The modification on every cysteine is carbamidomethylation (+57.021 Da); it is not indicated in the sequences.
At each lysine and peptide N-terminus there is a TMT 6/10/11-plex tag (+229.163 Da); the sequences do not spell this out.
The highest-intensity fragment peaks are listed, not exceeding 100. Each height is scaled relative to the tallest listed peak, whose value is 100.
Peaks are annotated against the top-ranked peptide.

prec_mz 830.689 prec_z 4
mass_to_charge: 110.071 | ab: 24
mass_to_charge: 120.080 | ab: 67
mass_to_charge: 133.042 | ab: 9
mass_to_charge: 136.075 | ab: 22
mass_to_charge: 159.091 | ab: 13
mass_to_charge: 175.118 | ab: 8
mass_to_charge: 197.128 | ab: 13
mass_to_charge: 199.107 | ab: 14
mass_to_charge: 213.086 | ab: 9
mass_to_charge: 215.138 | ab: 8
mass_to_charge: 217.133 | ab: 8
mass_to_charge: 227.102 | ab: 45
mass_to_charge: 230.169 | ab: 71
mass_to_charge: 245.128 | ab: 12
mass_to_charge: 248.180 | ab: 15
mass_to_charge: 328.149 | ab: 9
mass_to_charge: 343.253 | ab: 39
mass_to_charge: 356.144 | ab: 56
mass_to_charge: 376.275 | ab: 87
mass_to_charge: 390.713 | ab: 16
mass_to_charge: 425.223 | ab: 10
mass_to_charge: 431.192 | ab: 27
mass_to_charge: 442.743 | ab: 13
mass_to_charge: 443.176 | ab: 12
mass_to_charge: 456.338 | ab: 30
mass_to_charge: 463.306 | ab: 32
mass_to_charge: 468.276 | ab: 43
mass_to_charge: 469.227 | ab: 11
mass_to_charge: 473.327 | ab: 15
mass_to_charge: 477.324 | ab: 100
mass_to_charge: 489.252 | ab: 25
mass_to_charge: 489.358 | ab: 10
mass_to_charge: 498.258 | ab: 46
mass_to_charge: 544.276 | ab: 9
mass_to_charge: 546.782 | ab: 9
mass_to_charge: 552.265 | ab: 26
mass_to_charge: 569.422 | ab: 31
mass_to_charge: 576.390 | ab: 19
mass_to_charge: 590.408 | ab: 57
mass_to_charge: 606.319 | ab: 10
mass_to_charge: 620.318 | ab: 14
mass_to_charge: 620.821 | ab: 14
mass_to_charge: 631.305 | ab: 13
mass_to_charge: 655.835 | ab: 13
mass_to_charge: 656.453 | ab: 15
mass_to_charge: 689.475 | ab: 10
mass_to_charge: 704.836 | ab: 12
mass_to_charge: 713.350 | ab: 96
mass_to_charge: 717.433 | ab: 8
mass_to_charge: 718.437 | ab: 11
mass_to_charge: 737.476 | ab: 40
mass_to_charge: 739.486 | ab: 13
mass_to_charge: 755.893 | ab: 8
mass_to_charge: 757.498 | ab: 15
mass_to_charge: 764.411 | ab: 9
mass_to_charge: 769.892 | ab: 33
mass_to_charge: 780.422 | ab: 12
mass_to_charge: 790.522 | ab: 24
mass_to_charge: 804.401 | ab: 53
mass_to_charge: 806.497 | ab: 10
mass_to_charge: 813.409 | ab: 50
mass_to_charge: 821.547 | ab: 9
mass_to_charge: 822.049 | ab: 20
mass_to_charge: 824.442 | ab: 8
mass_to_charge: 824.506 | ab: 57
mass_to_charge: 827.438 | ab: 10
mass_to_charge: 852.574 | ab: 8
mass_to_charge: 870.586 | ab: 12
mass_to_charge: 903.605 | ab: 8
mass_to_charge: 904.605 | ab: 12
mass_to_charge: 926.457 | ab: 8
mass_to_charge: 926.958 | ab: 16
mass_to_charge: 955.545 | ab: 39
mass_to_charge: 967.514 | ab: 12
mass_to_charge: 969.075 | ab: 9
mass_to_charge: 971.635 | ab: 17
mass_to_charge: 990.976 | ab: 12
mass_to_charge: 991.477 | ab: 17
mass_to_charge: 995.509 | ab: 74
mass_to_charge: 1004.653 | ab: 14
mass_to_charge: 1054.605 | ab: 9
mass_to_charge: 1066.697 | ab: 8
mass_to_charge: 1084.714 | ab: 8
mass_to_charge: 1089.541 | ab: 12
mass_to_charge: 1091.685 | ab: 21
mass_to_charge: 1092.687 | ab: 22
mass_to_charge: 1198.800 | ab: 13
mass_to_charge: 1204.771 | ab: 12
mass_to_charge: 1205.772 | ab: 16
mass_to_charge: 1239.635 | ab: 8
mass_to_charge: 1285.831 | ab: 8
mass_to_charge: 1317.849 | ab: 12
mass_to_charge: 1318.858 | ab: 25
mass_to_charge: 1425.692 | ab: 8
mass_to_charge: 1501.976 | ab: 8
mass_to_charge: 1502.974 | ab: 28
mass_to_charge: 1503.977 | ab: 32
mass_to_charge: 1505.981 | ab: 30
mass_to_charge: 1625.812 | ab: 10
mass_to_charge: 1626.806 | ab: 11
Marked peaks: [(477.324, "y2"), (713.350, "b11^2+"), (376.275, "y1"), (995.509, "b7"), (230.169, "intact tag"), (120.080, "imm F"), (824.506, "y5"), (590.408, "y3"), (356.144, "internal PEE"), (804.401, "b13-H2O^2+"), (813.409, "b13^2+"), (498.258, "b7^2+"), (227.102, "internal PE"), (468.276, "b2"), (737.476, "y4"), (955.545, "y6"), (769.892, "b12^2+"), (431.192, "internal PFAD"), (489.252, "b7-H2O^2+"), (110.071, "imm H"), (991.477, "b16^2+ isotope"), (390.713, "b5^2+"), (926.958, "b15^2+ isotope"), (620.821, "b9^2+ isotope"), (620.318, "b9^2+"), (199.107, "internal PE-CO"), (197.128, "internal LT-H2O"), (655.835, "b10^2+"), (631.305, "internal PFADLS"), (967.514, "a7"), (443.176, "internal SPEE"), (780.422, "b5"), (990.976, "b16^2+"), (245.128, "internal PF"), (704.836, "b11-NH3^2+"), (1626.806, "b13 isotope"), (469.227, "internal PEEL"), (806.497, "y5-H2O"), (425.223, "b6-H2O^2+"), (1625.812, "b13"), (1054.605, "y7"), (546.782, "b8^2+"), (544.276, "internal PFADL"), (1239.635, "b9"), (215.138, "internal LT"), (217.133, "internal PF-CO"), (926.457, "b15^2+"), (1425.692, "b11")]
Candidate sequences:
  THPSQSQPFADLSPEELTAVMSFLTK, 0.99
Mods: only the fixed ones | Molecular formula: C143[13C]8H237N33[15N]2O46S | Calculated monoisotopic mass: 3318.7212 Da | Explained intensity: 64% | Bonds covered: 18 of 25 | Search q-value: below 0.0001 | Protein: Amine oxidase [copper-containing] 3 (Aoc3, O70423) | Organism: Mus musculus | Observed mass: 3318.727 Da
Apparently also in the isolation window: LLLSTLTLLSK (2+), giving b2 456.338, y2 463.306, b3 569.422, y3 576.390, b4 656.453, y4 689.475, b5 757.498, y5 790.522, b6 870.586, y6 903.605, b7 971.635, y7 1004.653, b8 1084.714, y8 1091.685, y9 1204.771, y10 1317.849

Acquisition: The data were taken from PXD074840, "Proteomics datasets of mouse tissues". Taxon: Mus musculus. Recorded for this sample: strain: C57BL/6N; sex: male and female mixed in TMT set. Proteins were subjected to digestion with trypsin. Instrument and fragmentation method: Orbitrap Exploris 240, HCD.